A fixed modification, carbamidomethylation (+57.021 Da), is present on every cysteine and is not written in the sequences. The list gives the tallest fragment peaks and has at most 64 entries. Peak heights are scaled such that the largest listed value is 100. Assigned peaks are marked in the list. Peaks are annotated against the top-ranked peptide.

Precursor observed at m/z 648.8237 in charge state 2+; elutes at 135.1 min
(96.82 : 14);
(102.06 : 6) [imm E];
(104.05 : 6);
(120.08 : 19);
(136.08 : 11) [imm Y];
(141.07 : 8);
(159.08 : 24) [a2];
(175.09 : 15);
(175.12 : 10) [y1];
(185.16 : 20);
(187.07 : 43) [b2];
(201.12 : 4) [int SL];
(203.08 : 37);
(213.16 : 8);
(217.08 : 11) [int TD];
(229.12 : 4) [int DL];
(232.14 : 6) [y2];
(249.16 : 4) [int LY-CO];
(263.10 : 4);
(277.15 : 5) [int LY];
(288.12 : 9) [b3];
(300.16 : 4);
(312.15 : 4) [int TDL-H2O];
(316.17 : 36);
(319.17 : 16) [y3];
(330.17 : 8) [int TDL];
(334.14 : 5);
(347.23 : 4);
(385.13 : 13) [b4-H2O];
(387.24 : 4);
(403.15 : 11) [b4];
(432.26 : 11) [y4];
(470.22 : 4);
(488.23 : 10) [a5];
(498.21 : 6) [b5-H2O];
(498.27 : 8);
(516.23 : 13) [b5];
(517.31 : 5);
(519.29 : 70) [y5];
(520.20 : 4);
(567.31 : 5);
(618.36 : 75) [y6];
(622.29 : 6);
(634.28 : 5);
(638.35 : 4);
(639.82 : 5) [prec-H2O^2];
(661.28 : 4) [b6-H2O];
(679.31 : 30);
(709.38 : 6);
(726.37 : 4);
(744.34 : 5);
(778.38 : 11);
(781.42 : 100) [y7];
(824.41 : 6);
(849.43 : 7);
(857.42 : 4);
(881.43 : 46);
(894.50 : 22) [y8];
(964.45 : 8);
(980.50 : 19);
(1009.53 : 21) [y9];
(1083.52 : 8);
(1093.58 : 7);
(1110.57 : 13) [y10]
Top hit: GETDLYVSLSGR
Confidence in the match: 99%
Modifications: none
Mass error: -2.2 ppm
Explained intensity: 58%
Bond coverage: 10 of 11
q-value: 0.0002
Stretches of unproven order: G1-E2
Apparently also in the isolation window: MALVGDAAGYVTK (2+), giving 203.08 b2; 316.17 b3; 347.23 y3; 567.31 y5; 638.35 y6; 709.38 y7; 824.41 y8; 881.43 y9; 980.50 y10

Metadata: The sample: organism: Synechococcus; treatment: uninfected. Proteins were proteolysed with trypsin. Tandem mass spectra were obtained on Q Exactive by means of HCD fragmentation.